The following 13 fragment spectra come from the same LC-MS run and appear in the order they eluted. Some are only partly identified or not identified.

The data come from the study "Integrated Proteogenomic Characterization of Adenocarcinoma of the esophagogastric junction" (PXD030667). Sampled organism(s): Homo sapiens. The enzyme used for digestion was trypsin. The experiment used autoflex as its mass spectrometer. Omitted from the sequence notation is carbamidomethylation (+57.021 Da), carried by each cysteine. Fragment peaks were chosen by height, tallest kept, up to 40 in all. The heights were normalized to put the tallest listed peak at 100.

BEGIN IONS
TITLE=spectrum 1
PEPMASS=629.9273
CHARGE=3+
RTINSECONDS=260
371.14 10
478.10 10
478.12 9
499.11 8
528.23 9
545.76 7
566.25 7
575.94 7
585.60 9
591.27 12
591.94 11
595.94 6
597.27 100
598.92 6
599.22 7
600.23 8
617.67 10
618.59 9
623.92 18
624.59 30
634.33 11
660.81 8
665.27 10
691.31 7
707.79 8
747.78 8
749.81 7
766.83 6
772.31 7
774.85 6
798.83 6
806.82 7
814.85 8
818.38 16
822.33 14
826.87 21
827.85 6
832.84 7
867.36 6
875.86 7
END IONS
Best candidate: HSMDQTGSKS[+79.9663]DKETEK (0.70); HSMDQTGS[+79.9663]KSDKETEK (0.20); HSMDQTGSKSDKET[+79.9663]EK (0.05)
Positional isomers that this scan does not fully resolve.
Identified fragments (first sequence):
634.33 y5
566.25 y9^2
766.83 y13^2
875.86 y15^2
599.22 b5
806.82 b14^2
818.38 y7-H3PO4
545.76 y10-H3PO4^2
826.87 y15-H3PO4^2
867.36 y15-NH3^2
747.78 b13-NH3^2
597.27 prec-H3PO4^3
623.92 prec-H2O^3

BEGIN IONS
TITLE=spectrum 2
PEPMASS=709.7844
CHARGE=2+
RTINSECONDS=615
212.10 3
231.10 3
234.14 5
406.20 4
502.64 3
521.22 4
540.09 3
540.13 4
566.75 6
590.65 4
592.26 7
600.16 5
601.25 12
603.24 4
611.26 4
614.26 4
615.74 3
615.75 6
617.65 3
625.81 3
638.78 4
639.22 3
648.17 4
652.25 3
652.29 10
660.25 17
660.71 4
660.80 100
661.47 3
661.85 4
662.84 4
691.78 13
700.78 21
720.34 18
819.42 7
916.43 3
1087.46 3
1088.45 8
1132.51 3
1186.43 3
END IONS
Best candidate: STES[+79.9663]DVKADGDSK (0.98)
Mods: phosphorylation on S4; Elemental formula: C52H88N15O29P; Precursor error: -4.8 ppm
Identified fragments:
234.14 y2
406.20 y4
521.22 y5
592.26 y6
720.34 y7
819.42 y8
615.75 y11^2
600.16 b5
916.43 y9-H2O
1132.51 y11-H3PO4
566.75 y11-H3PO4^2
601.25 b6-H3PO4
1087.46 b11-H3PO4
660.80 prec-H3PO4^2
700.78 prec-H2O^2

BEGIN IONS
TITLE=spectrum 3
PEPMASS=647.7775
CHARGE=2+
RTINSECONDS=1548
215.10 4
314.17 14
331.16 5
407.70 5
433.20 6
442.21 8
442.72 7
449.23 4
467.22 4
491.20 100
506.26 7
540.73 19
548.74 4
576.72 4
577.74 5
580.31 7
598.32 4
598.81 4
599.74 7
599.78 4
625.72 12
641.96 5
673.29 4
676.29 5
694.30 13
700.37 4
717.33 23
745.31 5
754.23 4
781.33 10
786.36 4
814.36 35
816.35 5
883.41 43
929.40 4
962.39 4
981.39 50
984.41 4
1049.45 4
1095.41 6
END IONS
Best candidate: DVVPS[+79.9663]PDTQEK (0.90)
Mods: phosphorylation on S5; Elemental formula: C51H84N13O24P; Precursor error: -6.6 ppm
Identified fragments:
717.33 y6
981.39 y8
491.20 y8^2
540.73 y9^2
215.10 b2
314.17 b3
786.36 y7-H3PO4
883.41 y8-H3PO4
442.21 y8-H3PO4^2

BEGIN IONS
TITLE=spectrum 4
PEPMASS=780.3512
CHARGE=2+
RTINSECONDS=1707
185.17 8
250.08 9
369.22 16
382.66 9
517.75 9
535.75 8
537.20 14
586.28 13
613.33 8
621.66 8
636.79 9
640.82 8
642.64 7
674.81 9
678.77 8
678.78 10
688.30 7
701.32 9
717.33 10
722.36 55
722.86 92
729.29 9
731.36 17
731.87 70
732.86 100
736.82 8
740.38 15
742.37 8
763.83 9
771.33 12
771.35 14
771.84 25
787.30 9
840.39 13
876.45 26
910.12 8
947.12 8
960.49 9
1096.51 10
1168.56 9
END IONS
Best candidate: ASEKS[+79.9663]TMEQLVEK (0.70); ASEKST[+79.9663]MEQLVEK (0.15)
Positional isomers that this scan does not fully resolve.
Identified fragments (first sequence):
876.45 y7
636.79 y10^2
701.32 y11^2
960.49 y8-NH3
586.28 b6-H3PO4
717.33 b7-H3PO4
731.36 prec-H3PO4^2
771.35 prec-H2O^2
771.84 prec-NH3^2

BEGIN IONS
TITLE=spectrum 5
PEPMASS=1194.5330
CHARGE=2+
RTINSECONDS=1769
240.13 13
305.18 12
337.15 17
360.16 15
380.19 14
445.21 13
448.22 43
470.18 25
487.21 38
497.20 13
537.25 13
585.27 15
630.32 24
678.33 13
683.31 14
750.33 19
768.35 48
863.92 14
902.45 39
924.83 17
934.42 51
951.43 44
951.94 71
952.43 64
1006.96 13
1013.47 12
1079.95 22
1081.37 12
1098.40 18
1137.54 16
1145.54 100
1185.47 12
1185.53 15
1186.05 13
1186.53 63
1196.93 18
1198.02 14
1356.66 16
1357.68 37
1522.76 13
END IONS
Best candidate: DKDQPPSPS[+79.9663]PPPQSEALSSTSR (0.30); DKDQPPSPSPPPQS[+79.9663]EALSSTSR (0.15)
Positional isomers that this scan does not fully resolve.
Identified fragments (first sequence):
537.25 y5
630.32 y12^2
1356.66 y13
951.43 y18^2
487.21 b4
768.35 b7
1522.76 y15-H3PO4
902.45 y18-H3PO4^2
1006.96 y19-NH3^2
470.18 b4-NH3
750.33 b7-H2O
934.42 b9-H3PO4
1145.54 prec-H3PO4^2
1185.53 prec-H2O^2
1186.05 prec-NH3^2
951.94 y18^2 M+1

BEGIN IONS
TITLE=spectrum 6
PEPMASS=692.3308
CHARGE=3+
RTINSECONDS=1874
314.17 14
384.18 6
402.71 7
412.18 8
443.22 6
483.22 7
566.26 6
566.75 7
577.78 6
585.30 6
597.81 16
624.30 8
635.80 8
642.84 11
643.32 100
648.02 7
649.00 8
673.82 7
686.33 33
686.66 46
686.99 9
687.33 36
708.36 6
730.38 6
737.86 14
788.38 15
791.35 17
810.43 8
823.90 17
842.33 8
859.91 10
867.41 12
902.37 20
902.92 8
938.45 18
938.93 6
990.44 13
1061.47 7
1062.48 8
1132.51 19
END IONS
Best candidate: QAAASATQTIAAAQHAAST[+79.9663]PK (0.50); QAAASATQTIAAAQHAAS[+79.9663]TPK (0.45)
Positional isomers that this scan does not fully resolve.
Identified fragments (first sequence):
791.35 y7
990.44 y9
1061.47 y10
1132.51 y11
566.75 y11^2
673.82 y13^2
737.86 y14^2
788.38 y15^2
823.90 y16^2
867.41 y17^2
938.45 y19^2
902.37 y8-NH3
412.18 b5-NH3
483.22 b6-NH3
686.33 prec-H2O^3
686.66 prec-NH3^3
1062.48 y10 M+1

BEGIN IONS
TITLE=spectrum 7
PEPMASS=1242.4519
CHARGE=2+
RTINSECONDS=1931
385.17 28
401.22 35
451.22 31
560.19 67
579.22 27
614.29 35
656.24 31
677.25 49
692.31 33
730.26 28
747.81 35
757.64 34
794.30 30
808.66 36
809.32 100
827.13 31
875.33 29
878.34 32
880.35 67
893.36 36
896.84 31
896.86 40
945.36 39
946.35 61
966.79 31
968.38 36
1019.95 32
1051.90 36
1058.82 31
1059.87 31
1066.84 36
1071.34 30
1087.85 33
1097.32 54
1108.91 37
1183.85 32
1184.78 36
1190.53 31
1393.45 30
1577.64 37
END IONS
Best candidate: SEVYDPSDPTGS[+79.9663]DSSAPGSS[+79.9663]PER (0.25); SEVYDPSDPTGSDS[+79.9663]SAPGSS[+79.9663]PER (0.20); SEVYDPSDPTGSDSS[+79.9663]APGSS[+79.9663]PER (0.15); SEVYDPSDPTGS[+79.9663]DSSAPGS[+79.9663]SPER (0.05)
Positional isomers that this scan does not fully resolve.
Identified fragments (first sequence):
401.22 y3
809.32 y7
880.35 y8
1393.45 y13
893.36 b8
614.29 y6-H3PO4
896.86 y18-H3PO4^2
875.33 b8-H2O
1577.64 b16-H3PO4

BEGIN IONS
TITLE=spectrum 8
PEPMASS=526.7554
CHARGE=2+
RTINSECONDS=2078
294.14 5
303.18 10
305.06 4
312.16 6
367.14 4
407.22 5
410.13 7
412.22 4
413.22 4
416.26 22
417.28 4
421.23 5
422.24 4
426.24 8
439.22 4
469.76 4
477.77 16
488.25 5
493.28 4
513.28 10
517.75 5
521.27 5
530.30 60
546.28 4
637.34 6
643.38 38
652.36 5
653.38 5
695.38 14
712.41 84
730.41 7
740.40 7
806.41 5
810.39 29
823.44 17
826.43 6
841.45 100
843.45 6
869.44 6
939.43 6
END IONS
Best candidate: LES[+79.9663]LNIQR (0.99)
Mods: phosphorylation on S3; Elemental formula: C41H74N13O17P; Precursor error: -9.6 ppm
Identified fragments:
303.18 y2
416.26 y3
530.30 y4
643.38 y5
810.39 y6
939.43 y7
410.13 b3
513.28 y4-NH3
712.41 y6-H3PO4
841.45 y7-H3PO4
421.23 y7-H3PO4^2
312.16 b3-H3PO4
652.36 b6-H3PO4
477.77 prec-H3PO4^2
517.75 prec-H2O^2

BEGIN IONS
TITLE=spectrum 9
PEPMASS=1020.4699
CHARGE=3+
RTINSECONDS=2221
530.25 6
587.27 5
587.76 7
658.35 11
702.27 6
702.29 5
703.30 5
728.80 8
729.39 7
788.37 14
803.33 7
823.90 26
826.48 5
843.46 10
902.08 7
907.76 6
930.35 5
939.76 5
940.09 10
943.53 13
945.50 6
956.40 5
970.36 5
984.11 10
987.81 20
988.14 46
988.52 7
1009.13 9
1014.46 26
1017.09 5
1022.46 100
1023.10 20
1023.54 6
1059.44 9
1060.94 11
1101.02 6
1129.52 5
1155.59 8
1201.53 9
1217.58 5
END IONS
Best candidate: LEDTAGDTGHSSLEAPRS[+79.9663]PDTLAPVASER (0.85)
Mods: phosphorylation on S18; Elemental formula: C123H200N37O52P; Precursor error: -0.1 ppm
Identified fragments:
658.35 y6
729.39 y7
943.53 y9
1155.59 y11
788.37 y14^2
823.90 y15^2
939.76 y27^3
530.25 b5
587.27 b6
702.29 b7
1201.53 b23^2
987.81 prec-H3PO4^3
1014.46 prec-H2O^3
940.09 y27^3 M+1
988.14 prec-H3PO4^3 M+1

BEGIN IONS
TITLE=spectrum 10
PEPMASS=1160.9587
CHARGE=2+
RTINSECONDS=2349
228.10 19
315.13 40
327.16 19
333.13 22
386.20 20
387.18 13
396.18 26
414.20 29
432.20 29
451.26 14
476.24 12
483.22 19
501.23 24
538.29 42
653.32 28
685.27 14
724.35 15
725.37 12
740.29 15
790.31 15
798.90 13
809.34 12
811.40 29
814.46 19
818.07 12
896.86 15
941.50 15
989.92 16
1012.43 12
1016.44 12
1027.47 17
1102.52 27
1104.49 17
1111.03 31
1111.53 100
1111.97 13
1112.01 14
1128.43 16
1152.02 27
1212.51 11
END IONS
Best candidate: SSASVSDSSGFS[+79.9663]DSESADSLYR (0.30); SSASVSDSS[+79.9663]GFSDSESADSLYR (0.25); SSASVSDS[+79.9663]SGFSDSESADSLYR (0.25); SSASVS[+79.9663]DSSGFSDSESADSLYR (0.10)
Positional isomers that this scan does not fully resolve.
Identified fragments (first sequence):
451.26 y3
538.29 y4
653.32 y5
724.35 y6
811.40 y7
1027.47 y9
333.13 b4
432.20 b5
1012.43 b11
228.10 b3-H2O
315.13 b4-H2O
414.20 b5-H2O
501.23 b6-H2O
790.31 b9-H2O
1111.97 prec-H3PO4^2
387.18 internal ADSL

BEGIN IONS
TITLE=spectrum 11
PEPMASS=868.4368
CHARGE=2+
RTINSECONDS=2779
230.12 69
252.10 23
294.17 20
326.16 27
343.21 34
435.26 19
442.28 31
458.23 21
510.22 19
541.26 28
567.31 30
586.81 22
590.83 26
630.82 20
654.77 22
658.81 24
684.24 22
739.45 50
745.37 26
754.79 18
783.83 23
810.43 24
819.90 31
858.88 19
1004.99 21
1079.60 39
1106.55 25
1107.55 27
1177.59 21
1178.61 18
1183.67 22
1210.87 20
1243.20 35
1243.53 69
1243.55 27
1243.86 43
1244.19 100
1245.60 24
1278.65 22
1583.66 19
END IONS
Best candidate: SAAVETASLS[+79.9663]PSLVPAR (0.70); SAAVETAS[+79.9663]LSPSLVPAR (0.20)
Positional isomers that this scan does not fully resolve.
Identified fragments (first sequence):
343.21 y3
442.28 y4
739.45 y7
1106.55 y10
1177.59 y11
1278.65 y12
230.12 b3
458.23 b5
1079.60 y11-H3PO4
590.83 y12-H3PO4^2
630.82 y12-H2O^2
745.37 y14-NH3^2
541.26 b6-H2O
1107.55 y10 M+1

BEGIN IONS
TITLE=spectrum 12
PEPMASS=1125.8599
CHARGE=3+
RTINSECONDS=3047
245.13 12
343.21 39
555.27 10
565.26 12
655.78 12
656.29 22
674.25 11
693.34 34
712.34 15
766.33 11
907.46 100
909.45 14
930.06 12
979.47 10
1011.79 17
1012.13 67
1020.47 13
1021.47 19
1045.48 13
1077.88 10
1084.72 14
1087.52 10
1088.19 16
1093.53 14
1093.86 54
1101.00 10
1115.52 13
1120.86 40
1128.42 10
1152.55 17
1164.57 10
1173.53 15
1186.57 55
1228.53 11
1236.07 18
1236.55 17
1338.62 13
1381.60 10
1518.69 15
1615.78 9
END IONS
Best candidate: FPVPHNGSSEATLPAQMSTLHVS[+79.9663]PPPSADPAR (0.60)
Identified fragments:
343.21 y3
907.46 y9
1173.53 y11
712.34 y13^2
245.13 b2
1615.78 b16-H2O
1093.53 b21-NH3^2
565.26 internal PPPSAD

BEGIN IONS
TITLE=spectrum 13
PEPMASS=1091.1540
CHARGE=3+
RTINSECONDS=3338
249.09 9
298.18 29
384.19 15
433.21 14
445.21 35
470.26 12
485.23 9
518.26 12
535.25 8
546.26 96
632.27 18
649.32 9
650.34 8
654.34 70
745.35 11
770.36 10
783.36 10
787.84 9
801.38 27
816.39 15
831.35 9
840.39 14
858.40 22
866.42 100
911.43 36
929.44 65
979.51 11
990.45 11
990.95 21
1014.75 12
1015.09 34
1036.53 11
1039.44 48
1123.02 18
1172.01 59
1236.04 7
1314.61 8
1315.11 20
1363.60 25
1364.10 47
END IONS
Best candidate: [+42.0106]-AALM[+15.9949]TPGTGAPPAPGDFSGEGS[+79.9663]QGLPDPSPEPK (0.85)
Mods: acetylation on the N-terminus, oxidation on M4 and phosphorylation on S22; Elemental formula: C138H212N35O53PS; Precursor error: -0.8 ppm
Identified fragments:
470.26 y4
654.34 y6
866.42 y8
979.51 y9
1036.53 y10
787.84 y15^2
831.35 y16^2
1039.44 y20^2
1172.01 y23^2
1236.04 y25^2
1363.60 y28^2
298.18 b3
445.21 b4
546.26 b5
801.38 b8
858.40 b9
929.44 b10
990.45 y20-H3PO4^2
1123.02 y23-H3PO4^2
1314.61 y28-H3PO4^2
783.36 b8-H2O
840.39 b9-H2O
911.43 b10-H2O
249.09 internal M[+15.9949]T
384.19 internal PGTGA
535.25 internal PPAPGD
990.95 y20-H3PO4^2 M+1
1315.11 y28-H3PO4^2 M+1
1364.10 y28^2 M+1